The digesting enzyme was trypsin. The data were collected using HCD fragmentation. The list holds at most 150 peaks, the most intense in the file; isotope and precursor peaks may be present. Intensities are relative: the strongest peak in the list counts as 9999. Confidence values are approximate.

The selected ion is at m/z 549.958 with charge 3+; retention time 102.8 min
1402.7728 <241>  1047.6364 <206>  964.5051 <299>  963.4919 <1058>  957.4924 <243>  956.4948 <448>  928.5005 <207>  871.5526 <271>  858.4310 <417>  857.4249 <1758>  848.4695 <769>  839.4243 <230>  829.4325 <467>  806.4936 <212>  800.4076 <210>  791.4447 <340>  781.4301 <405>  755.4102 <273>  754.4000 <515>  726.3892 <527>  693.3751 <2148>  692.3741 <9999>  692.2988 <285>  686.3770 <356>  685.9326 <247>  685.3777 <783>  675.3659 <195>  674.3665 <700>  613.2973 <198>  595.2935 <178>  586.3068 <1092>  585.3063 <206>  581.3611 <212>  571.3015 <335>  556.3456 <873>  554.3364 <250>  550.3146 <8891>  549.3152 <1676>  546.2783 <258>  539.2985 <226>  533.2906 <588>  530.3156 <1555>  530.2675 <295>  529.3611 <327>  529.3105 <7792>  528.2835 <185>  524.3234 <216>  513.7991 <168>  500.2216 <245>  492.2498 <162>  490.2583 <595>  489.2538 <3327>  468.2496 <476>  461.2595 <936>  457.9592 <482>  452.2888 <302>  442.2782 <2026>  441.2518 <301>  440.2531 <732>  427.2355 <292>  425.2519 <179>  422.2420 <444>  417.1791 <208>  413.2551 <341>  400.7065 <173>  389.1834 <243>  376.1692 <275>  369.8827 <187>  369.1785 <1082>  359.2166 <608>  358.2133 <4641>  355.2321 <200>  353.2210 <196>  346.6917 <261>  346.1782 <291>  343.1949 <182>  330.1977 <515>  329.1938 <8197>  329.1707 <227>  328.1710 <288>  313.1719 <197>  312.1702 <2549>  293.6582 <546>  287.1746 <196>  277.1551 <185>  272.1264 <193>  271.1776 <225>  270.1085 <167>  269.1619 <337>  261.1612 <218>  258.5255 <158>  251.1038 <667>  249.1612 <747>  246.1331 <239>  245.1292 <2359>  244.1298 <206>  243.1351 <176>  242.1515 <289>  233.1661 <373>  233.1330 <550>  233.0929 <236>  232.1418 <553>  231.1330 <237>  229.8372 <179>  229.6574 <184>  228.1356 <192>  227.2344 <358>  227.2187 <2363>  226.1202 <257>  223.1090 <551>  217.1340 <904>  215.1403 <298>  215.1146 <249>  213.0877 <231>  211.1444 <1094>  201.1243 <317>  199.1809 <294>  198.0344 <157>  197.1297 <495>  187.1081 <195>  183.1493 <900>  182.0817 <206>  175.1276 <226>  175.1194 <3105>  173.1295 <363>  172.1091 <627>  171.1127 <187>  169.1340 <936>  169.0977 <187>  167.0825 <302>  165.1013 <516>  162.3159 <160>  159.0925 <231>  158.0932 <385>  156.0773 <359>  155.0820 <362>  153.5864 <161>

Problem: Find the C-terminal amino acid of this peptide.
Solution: Arginine, written R.

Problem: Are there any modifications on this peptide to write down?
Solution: No.

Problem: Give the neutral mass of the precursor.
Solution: In daltons, 1646.852, from (m/z − 1.00728) × 3.

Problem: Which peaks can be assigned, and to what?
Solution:
175.1194  y1
232.1418  y2
329.1938  y3
165.1013  y3++
442.2782  y4
529.3105  y5
692.3741  y6
346.6917  y6++
791.4447  y7
848.4695  y8
963.4919  y9
245.1292  b2
358.2133  b3
489.2538  b4
586.3068  b5
685.3777  b6
800.4076  b7
857.4249  b8
956.4948  b9
158.0932  y1-NH3
215.1146  y2-NH3
312.1702  y3-NH3
425.2519  y4-NH3
674.3665  y6-H2O
571.3015  y11-H2O++
217.1340  a2
461.2595  a4
829.4325  a8
928.5005  a9
155.0820  int PG
169.1340  int PV-CO
173.1295  int SI-CO
183.1493  int IP-CO
197.1297  int PV
201.1243  int SI
211.1444  int IP
223.1090  int YS-CO
233.0929  int YS-H2O
233.1661  int FL-CO
251.1038  int YS
261.1612  int FL
272.1264  int VDG
328.1710  int MPV
369.1785  int PVDG
441.2518  int LMPV
468.2496  int PVDGV
246.1331  b2 iso1
313.1719  y3-NH3 iso1
330.1977  y3 iso1
359.2166  b3 iso1
490.2583  b4 iso1
530.3156  y5 iso1
675.3659  y6-H2O iso1
686.3770  b6 iso1
693.3751  y6 iso1
858.4310  b8 iso1
957.4924  b9 iso1

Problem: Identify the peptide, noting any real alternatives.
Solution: PFLMPVDGVYSIPGR
Conf.: 0.99

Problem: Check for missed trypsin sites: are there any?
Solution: Zero.

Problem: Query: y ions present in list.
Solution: y1, y2, y3, y4, y5, y6, y7, y8 and y9.

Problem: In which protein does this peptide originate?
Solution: Elongation factor Tu (tufm, Q5BJ17), residues 252 to 266.

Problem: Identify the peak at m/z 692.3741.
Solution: The peak at m/z 692.3741 is the ion y6, which here means the last 6 residues (YSIPGR), charge 1+.